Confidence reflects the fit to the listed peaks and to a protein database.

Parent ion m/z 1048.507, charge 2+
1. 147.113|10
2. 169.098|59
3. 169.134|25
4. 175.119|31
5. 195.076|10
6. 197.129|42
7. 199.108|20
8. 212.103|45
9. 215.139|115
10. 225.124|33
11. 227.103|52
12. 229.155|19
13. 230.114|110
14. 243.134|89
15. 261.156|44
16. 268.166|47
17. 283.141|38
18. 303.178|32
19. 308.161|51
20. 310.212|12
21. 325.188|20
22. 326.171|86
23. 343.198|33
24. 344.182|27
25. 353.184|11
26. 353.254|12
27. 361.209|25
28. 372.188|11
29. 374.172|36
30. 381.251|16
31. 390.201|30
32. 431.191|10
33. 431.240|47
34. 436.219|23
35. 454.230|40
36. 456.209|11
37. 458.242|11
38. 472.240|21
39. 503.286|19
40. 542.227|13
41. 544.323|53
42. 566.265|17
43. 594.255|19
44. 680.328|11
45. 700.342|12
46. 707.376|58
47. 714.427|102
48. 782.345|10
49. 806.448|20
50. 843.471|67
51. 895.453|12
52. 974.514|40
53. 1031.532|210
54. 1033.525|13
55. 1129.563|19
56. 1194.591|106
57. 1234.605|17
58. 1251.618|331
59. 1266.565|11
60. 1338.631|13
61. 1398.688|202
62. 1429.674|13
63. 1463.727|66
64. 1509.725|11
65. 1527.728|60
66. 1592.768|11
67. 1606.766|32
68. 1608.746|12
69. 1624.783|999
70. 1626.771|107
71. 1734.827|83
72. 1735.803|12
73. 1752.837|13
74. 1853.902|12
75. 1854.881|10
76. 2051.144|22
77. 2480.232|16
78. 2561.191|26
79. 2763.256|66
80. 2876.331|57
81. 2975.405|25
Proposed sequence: EITQPEFGYGMEGLLQQR
Chance of being right: 0.99
Mods: none
Elemental formula: C92H142N24O30S
Calculated mass: 2095.0044 Da
Explained intensity: 73%
Bond coverage: 15 of 17
Species: Enterobacter cloacae
Explained peaks:
* 1624.783 = y14
* 1251.618 = y11
* 1031.532 = y9
* 1398.688 = y12
* 215.139 = a2
* 230.114 = int TQ
* 1194.591 = y10
* 714.427 = y6
* 243.134 = b2
* 326.171 = b3-H2O
* 1734.827 = y15-H2O
* 843.471 = y7
* 1527.728 = y13
* 544.323 = y4
* 227.103 = int PE
* 431.240 = y3
* 212.103 = int TQ-H2O
* 974.514 = y8
* 454.230 = b4-H2O
* 374.172 = int PEF
* 225.124 = b2-H2O
* 343.198 = int ITQ
* 303.178 = y2
* 1606.766 = y14-H2O
* 175.119 = y1
* 344.182 = b3
* 472.240 = b4
* 199.108 = int PE-CO
* 325.188 = int ITQ-H2O
* 594.255 = int PEFGY
* 1752.837 = y15
* 1853.902 = y16
* 1735.803 = y15-NH3
* 1509.725 = y13-H2O
* 456.209 = int TQPE
* 680.328 = b6-H2O
* 431.191 = int PEFG

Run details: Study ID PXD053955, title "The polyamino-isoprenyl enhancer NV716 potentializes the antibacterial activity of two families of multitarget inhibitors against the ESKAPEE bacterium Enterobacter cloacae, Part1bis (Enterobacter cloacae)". The sample material stems from Enterobacter cloacae. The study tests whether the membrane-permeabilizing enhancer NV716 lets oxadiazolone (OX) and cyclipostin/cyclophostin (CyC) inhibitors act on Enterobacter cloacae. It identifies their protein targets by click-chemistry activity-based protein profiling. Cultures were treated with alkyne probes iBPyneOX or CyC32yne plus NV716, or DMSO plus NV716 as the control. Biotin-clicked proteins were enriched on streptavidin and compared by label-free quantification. Sample conditions: strain: ATCC 23355; material: cell lysate; extract: streptavidin enrichment of click-labelled proteins. Proteins were proteolysed with trypsin. Instrument used: Q Exactive Plus. Where isotope peaks gave a fragment's charge, it was converted to its singly charged m/z.